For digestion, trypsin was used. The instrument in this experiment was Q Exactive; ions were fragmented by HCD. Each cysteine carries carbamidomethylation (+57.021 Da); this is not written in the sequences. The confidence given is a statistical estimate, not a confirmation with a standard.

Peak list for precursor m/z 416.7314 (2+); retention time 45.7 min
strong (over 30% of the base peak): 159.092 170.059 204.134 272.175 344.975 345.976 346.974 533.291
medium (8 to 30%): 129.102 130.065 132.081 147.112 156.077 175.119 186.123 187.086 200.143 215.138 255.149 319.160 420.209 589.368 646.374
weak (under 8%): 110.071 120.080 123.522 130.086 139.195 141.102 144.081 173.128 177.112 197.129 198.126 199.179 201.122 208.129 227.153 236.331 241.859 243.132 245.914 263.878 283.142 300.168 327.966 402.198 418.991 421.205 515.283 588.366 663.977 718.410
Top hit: WILTDGK
Certainty: 99%
Mods: none | Chemical formula: C39H61N9O11 | Precursor mass error: -1.0 ppm | Intensity explained: 36% | Cleavages seen: 6 of 6 | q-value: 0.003 | Measured neutral mass: 831.448 Da
Interpreted peaks: 147.11 = y1; 204.13 = y2; 319.16 = y3; 420.21 = y4; 533.29 = y5; 646.37 = y6; 300.17 = b2; 129.10 = y1-H2O; 130.09 = y1-NH3; 186.12 = y2-H2O; 402.20 = y4-H2O; 515.28 = y5-H2O; 272.18 = a2; 159.09 = Imm-W